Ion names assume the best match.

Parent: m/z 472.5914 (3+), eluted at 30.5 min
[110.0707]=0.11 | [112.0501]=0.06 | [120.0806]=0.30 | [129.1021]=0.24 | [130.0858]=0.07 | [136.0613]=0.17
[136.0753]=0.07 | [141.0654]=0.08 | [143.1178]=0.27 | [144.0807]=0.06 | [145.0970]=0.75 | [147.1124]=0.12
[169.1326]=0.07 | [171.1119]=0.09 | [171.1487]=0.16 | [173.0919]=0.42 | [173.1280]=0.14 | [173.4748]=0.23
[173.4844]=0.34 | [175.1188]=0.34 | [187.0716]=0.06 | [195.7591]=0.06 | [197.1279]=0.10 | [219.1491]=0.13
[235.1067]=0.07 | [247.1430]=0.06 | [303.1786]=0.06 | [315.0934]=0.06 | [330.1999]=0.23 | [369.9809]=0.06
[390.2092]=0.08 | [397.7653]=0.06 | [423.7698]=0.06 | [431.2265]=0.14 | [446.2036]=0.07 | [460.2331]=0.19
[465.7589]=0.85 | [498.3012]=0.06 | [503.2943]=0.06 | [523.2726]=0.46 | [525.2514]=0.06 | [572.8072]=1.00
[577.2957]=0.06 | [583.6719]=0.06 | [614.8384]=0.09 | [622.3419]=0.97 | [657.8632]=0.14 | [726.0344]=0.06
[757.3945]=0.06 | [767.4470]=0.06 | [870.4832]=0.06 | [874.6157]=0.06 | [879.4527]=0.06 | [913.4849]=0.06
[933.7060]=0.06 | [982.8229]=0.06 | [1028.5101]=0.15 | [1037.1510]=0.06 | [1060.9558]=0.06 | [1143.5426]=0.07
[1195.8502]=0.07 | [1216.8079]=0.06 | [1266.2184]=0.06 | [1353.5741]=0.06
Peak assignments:
175.1188,y1
303.1786,y3
390.2092,y4
503.2943,y5
330.1999,y6++
465.7589,y9++
523.2726,y10++
572.8072,y11++
622.3419,y12++
657.8632,y13++
173.0919,b2
757.3945,y7-NH3
1028.5101,y10-NH3
577.2957,b12-NH3++
145.0970,a2
143.1178,int(AV-CO)
171.1119,int(AV)
What it could be:
- TAVVDGVDRLSGAR (confidence 0.99)
Formula: C58H102N20O21
Share of listed intensity explained: 57%
From protein: UDP-N-acetylglucosamine 1-carboxyvinyltransferase (murA, T0D764)
Position in protein: 355-368
Taxon: Alicyclobacillus acidoterrestris
Order not fixed by the main ion series: G6-D8, G12-A13

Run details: Species sampled: Alicyclobacillus acidoterrestris. The study asks how the juice-spoilage bacterium Alicyclobacillus acidoterrestris responds to acid stress at the level of protein phosphorylation. Log-phase cells were moved into medium at pH 2.0, 2.5, 3.0 or 4.0 (control) for 20 or 60 minutes and analysed by quantitative phosphoproteomics. Protein cleavage by trypsin. Instrument: Q Exactive HF; fragmentation: HCD.